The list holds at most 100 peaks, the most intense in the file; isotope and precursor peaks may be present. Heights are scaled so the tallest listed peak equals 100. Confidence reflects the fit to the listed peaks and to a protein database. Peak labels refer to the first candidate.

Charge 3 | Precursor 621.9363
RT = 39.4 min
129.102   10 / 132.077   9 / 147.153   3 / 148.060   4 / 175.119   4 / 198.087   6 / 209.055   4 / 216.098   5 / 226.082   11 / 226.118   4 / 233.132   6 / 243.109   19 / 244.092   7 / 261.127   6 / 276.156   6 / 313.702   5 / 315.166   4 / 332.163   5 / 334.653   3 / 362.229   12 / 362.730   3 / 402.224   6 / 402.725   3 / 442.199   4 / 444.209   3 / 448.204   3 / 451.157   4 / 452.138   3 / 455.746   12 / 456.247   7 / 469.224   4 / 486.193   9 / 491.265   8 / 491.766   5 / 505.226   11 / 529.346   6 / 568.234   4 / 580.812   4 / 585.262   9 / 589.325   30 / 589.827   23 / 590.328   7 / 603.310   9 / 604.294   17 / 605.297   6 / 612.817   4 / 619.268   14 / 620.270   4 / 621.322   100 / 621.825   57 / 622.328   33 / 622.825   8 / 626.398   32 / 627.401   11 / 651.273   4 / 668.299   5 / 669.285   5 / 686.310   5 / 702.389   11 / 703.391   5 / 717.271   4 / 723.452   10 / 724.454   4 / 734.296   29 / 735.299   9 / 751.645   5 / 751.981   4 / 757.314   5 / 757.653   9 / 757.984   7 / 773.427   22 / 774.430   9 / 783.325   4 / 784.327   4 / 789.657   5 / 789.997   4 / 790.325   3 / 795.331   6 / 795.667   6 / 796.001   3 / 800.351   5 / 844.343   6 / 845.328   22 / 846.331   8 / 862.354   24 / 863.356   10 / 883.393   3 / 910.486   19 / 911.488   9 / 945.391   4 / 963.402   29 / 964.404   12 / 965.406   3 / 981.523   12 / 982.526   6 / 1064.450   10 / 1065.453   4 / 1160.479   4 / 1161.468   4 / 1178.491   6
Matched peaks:
ion	m/z
y(1) +E	148.060
y(2) +K	276.156
y(4) +GD	448.204
y(5) +G	505.226
y(6) +N	619.268
y(7) +D	734.296
y(8) +Q	862.354
y(9) +T	963.402
y(10) +T	1064.450
y(11) +N	1178.491
b(2) +NQ	243.109
b(5) +GAD	486.193
b(6) +V	585.262
b(7) +T	686.310
b(8) +N	800.351
y(7)-17	717.271
y(8)-18	844.343
y(8)-17	845.328
y(9)-18	945.391
y(11)-18	1160.479
y(11)-17	1161.468
b(2)-17	226.082
b(6)-17	568.234
b(7)-18	668.299
b(7)-17	669.285
b(8)-17	783.325
b(9)-18	883.393
int. TN-18	198.087
int. TN	216.098
int. QD	244.092
int. VTN	315.166
y(6) iso1	620.270
y(7) iso1	735.299
b(8)-17 iso1	784.327
y(8)-17 iso1	846.331
y(8) iso1	863.356
y(9) iso1	964.404
y(9) iso2	965.406
y(10) iso1	1065.453
Rank 1: NQGADVTNTTQDNGGDKE, secure, 99%
Mass error: -0.4 ppm
Bonds covered: 13 of 17
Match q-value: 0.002
Source protein: Condensin complex subunit 1 (YCS4, Q06156)
Residues: 884-901
Order taken from the database: N1-Q2, G3-D5, G15-D16

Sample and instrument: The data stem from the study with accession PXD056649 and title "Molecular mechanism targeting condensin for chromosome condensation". Organism of origin: Saccharomyces cerevisiae. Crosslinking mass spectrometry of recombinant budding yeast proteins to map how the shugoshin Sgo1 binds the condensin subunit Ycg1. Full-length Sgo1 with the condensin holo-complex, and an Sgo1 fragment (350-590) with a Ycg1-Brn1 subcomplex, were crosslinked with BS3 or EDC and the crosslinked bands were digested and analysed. Experimental condition: material: recombinant full-length Sgo1 with condensin holo-complex; treatment: BS3 crosslinking; extract: gel band, GluC then trypsin digest. Cleaved with trypsin. Instrument used: Orbitrap Fusion Lumos.